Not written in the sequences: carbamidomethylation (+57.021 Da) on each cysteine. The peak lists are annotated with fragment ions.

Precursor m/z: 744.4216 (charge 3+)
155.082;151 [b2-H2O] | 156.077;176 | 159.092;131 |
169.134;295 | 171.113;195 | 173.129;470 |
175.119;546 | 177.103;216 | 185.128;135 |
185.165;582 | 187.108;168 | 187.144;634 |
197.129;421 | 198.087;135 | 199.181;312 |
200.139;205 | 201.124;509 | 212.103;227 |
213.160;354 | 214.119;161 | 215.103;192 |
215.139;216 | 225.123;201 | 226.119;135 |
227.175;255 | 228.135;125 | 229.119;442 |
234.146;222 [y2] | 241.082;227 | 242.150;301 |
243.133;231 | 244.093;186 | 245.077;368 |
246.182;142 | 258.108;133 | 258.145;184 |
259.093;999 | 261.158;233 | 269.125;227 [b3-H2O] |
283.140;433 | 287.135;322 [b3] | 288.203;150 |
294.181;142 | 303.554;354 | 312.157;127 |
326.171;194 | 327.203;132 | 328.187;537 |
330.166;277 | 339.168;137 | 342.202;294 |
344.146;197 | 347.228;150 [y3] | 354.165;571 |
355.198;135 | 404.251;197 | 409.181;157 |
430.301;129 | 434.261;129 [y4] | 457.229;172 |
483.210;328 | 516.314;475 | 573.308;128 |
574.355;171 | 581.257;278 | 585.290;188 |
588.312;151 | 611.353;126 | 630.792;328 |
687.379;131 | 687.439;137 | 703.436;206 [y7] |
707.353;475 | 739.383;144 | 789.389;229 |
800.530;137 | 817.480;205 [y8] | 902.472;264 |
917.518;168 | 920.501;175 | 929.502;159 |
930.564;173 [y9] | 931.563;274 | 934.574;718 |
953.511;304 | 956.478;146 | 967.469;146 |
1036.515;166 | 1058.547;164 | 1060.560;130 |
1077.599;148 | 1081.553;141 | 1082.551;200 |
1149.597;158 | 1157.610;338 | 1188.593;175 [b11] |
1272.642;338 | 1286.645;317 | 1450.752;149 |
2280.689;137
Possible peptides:
  ATNIPPHNLTELINGVLSLSK, probable
Formula: C99H167N27O31; Theoretical neutral mass: 2230.2321 Da; Backbone bonds with an ion: 8 of 20; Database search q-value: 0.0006; Peptide ends: one end was not made by the enzyme; Residues the ladder does not order: A1-N3, I4-E11, G15-L17, S20-K21

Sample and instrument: The sample comes from Staphylococcus aureus. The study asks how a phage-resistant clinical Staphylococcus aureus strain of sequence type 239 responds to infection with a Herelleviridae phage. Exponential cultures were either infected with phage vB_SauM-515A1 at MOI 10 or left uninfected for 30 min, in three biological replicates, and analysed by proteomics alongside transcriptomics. Recorded for this sample: strain: SA191REV (sequence type 239); material: cells; medium: LB. The proteins had been digested by trypsin. MS instrument: Q Exactive HF.